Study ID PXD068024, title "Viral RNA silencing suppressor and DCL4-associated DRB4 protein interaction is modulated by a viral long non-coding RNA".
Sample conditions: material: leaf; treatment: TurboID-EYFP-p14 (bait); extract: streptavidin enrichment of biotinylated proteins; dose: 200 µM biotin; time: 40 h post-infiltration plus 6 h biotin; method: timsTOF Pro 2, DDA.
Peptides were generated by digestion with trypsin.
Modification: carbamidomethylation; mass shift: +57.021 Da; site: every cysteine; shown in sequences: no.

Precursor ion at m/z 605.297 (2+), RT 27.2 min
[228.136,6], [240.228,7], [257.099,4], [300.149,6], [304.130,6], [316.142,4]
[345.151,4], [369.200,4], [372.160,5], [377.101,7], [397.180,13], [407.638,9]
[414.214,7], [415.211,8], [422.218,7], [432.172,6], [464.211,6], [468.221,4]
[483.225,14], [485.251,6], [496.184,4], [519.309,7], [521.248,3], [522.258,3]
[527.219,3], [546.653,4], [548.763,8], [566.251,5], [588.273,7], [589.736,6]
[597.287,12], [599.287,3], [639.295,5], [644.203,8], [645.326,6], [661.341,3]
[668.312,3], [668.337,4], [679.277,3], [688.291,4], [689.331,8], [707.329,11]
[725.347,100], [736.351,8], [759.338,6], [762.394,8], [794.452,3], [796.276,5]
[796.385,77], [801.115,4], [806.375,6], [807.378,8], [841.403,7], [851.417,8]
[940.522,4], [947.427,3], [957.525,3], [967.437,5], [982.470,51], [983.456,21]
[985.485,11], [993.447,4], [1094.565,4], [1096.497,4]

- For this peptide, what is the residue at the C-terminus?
  Lysine (K).

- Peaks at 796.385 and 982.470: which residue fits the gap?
  Between the peaks lies a gap of 186.085, matching tryptophan (W), for which the residue mass is 186.079.

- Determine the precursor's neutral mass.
  Computed: 1208.579 Da. Method: (m/z − 1.00728) × 2.

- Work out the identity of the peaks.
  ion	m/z
y5	521.248
y6	668.337
y7	725.347
y8	796.385
y9	982.470
y10	1096.497
y10++	548.763
b2	228.136
b3	414.214
b4	485.251
b6	689.331
y7-H2O	707.329
y9-NH3++	483.225
b3-NH3	397.180
b4-NH3	468.221
b7-NH3	759.338

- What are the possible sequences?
  LNWAGFSTGEK
ID confidence: almost certain
Competing matches: none found

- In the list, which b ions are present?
  b2, b3, b4 and b6.

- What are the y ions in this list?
  y5, y6, y7, y8, y9 and y10.

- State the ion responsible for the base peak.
  m/z 725.347 is y7: the last 7 residues (GFSTGEK), charge 1+.